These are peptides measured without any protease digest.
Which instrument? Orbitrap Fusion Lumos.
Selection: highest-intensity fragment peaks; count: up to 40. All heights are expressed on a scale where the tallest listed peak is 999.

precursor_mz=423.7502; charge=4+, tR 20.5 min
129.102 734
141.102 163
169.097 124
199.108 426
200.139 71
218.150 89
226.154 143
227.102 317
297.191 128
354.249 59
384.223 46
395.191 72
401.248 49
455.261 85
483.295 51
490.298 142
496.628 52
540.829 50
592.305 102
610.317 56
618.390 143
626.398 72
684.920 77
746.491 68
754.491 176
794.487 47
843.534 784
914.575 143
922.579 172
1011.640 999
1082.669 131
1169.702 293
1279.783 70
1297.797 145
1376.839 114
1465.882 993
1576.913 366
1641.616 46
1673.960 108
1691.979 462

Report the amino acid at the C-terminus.
It is alanine (A).

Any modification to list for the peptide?
No modifications to list.

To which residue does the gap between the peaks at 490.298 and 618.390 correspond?
A difference of 128.092 is observed; it matches lysine (K), residue mass 128.095.

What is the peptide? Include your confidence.
PEPAKSAPAPKKGSKKA (prob. 0.99)

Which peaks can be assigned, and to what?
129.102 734 unknown
141.102 163 internal PA-CO
169.097 124 internal PA
199.108 426 a2+
200.139 71 y2-H2O+
218.150 89 y2+
226.154 143 internal PK
227.102 317 b2+
297.191 128 internal PAK
354.249 59 internal PKK
384.223 46 internal PAKS
395.191 72 b4+
401.248 49 internal KKGS
455.261 85 internal PAKSA
483.295 51 unknown
490.298 142 y5+
496.628 52 unknown
540.829 50 unknown
592.305 102 b6-H2O+
610.317 56 b6+
618.390 143 y6+
626.398 72 internal PKKGSK
684.920 77 y14++
746.491 68 y7+
754.491 176 unknown
794.487 47 unknown
843.534 784 y8+
914.575 143 y9+
922.579 172 unknown
1011.640 999 y10+
1082.669 131 y11+
1169.702 293 y12+
1279.783 70 y13-H2O+
1297.797 145 y13+
1376.839 114 unknown
1465.882 993 y15+
1576.913 366 y16-H2O+
1641.616 46 unknown
1673.960 108 unknown
1691.979 462 prec+

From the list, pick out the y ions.
y2, y5, y6, y7, y8, y9, y10, y11, y12, y13, y14 and y15.

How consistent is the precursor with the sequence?
The m/z calculates to 423.7505, so the error is -0.8 ppm.

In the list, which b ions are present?
b2, b4 and b6.

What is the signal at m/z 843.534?
The m/z 843.534 peak is y8+, meaning the last 8 residues (PKKGSKKA), charge 1+.